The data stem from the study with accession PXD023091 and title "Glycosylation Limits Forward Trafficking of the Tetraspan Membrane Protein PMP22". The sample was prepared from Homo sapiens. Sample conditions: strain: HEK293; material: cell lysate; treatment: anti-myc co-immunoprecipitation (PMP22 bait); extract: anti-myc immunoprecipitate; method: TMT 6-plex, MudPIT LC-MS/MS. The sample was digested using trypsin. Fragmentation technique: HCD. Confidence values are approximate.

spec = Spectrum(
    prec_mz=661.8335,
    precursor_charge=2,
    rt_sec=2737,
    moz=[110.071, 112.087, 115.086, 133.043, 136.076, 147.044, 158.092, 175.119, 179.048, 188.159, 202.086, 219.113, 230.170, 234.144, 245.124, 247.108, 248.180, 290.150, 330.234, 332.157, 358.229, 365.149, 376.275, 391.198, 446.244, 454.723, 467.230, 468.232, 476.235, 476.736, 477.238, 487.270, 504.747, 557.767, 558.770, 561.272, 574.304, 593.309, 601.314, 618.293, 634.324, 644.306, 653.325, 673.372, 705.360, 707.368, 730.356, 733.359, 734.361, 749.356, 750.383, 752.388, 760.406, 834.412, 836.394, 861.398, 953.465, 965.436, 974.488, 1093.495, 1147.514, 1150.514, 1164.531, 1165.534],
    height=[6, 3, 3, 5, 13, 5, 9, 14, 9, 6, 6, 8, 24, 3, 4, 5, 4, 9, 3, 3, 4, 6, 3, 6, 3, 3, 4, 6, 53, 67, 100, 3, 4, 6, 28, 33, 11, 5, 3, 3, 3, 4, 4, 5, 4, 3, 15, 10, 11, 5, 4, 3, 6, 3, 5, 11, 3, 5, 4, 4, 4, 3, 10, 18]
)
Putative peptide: (tmt)-QENEMLSSR
ID confidence: 90%
PTMs: a TMT 6/10/11-plex tag on the N-terminus
Chemical formula: C50[13C]4H92N15[15N]O20S
Intensity explained: 19%
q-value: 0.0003
From protein: Isoform 2 of Cytoskeleton-associated protein 2 (CKAP2, Q8WWK9-4)
Location: 45-53
Neutral mass: 1321.652 Da
Order taken from the database: none
Assigned peaks:
112.087: Imm-R-NH3
158.092: y1-NH3+
175.119: y1+
230.170: whole tag
245.124: y2-NH3+
330.234: a1+
332.157: y3-NH3+
358.229: b1+
487.270: b2+
593.309: y5+
601.314: b3+
653.325: precursor-NH3++
730.356: b4+
836.394: y7+
861.398: b5+
965.436: y8+
974.488: b6+